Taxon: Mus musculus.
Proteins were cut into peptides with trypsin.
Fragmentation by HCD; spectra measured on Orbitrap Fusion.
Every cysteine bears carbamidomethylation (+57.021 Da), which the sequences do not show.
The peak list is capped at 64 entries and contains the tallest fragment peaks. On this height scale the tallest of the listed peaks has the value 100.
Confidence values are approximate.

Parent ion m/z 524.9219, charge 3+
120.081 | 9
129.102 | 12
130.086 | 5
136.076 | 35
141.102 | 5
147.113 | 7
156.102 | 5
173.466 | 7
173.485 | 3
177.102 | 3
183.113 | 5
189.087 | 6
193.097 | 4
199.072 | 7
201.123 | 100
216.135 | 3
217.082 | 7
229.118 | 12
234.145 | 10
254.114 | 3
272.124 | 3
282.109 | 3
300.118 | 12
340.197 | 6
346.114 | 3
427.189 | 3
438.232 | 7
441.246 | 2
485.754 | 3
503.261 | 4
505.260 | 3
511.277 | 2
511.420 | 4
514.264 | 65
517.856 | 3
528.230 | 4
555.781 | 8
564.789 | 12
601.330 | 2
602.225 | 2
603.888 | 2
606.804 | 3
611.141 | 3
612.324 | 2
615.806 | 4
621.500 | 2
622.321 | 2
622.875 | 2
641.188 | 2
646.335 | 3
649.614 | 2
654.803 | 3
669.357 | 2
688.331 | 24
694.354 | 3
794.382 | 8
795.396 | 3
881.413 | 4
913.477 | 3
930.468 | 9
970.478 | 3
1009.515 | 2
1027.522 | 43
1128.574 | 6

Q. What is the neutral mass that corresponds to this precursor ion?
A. 1571.744 Da, obtained as 3 × (m/z − 1.00728).

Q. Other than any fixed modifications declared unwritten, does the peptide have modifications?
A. Yes. Reportable: a diglycine remnant of ubiquitin on K7.

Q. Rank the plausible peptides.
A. DIDTTPK(+114.04)YSGFSK
Estimated confidence: 0.99

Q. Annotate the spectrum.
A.
m/z 201.123: a2
m/z 514.264: y8^2
m/z 1027.522: y8
m/z 136.076: imm. Y
m/z 688.331: y6
m/z 229.118: b2
m/z 564.789: y9^2
m/z 129.102: y1-H2O
m/z 234.145: y2
m/z 930.468: y7
m/z 120.081: imm. F
m/z 555.781: y9-H2O^2
m/z 794.382: PK(+114.04)YSGF internal
m/z 199.072: DT-H2O internal
m/z 147.113: y1
m/z 438.232: y4
m/z 217.082: DT internal
m/z 1128.574: y9
m/z 340.197: PK(+114.04) internal
m/z 189.087: DT-CO internal
m/z 130.086: y1-NH3
m/z 503.261: PK(+114.04)Y internal
m/z 528.230: b5-H2O
m/z 216.135: y2-H2O
m/z 606.804: y10-NH3^2
m/z 505.260: y8-H2O^2
m/z 1009.515: y8-H2O
m/z 441.246: TPK(+114.04) internal

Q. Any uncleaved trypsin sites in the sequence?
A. None were missed.

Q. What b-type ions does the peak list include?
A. b2.